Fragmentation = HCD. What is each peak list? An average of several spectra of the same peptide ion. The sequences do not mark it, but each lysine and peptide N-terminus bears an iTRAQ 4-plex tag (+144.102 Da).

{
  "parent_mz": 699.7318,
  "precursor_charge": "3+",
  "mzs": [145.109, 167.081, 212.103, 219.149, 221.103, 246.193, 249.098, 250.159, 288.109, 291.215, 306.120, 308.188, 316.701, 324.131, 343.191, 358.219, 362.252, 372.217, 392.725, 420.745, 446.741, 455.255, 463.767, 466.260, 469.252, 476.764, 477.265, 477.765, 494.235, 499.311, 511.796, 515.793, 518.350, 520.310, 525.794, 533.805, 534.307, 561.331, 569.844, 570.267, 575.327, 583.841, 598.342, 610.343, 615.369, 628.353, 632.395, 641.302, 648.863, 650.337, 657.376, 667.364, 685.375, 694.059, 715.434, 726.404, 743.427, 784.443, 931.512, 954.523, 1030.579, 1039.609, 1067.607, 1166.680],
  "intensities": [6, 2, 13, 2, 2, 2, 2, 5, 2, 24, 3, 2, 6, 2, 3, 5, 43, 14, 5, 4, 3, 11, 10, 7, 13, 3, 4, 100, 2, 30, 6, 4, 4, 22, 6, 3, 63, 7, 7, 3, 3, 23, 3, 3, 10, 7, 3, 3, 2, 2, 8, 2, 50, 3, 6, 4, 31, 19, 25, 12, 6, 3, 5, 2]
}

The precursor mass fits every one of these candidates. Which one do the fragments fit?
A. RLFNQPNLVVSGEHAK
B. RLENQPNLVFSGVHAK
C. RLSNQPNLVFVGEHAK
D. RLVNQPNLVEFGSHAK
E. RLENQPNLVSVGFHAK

Final answer: C, RLSNQPNLVFVGEHAK. Totals of matched b and y ions: 7 for A, 5 for B, 25 for C, 4 for D and 6 for E.

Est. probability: 0.99
Ion assignments: 477.765: b7++ | 534.307: b8++ | 685.375: y5 | 362.252: y2 | 743.427: b5 | 499.311: y3 | 931.512: y7 | 291.215: y1 | 583.841: b9++ | 784.443: y6 | 372.217: b5++ | 469.252: b7-NH3++ | 212.103: internal PN | 954.523: b7 | 615.369: b4 | 657.376: b10++ | 466.260: y7++ | 628.353: y4 | 1030.579: y8 | 525.794: b8-NH3++ | 145.109: intact tag | 715.434: a5 | 1067.607: b8 | 250.159: y3++ | 392.725: y6++ | 726.404: b5-NH3 | 515.793: y8++ | 420.745: b6++ | 610.343: y4-H2O | 1039.609: a8 | 575.327: b9-NH3++ | 306.120: internal GEH-H2O | 343.191: y5++ | 694.059: p-NH3+++ | 598.342: b4-NH3 | 308.188: b4++ | 1166.680: b9 | 324.131: internal GEH | 648.863: b10-NH3++ | 667.364: y5-H2O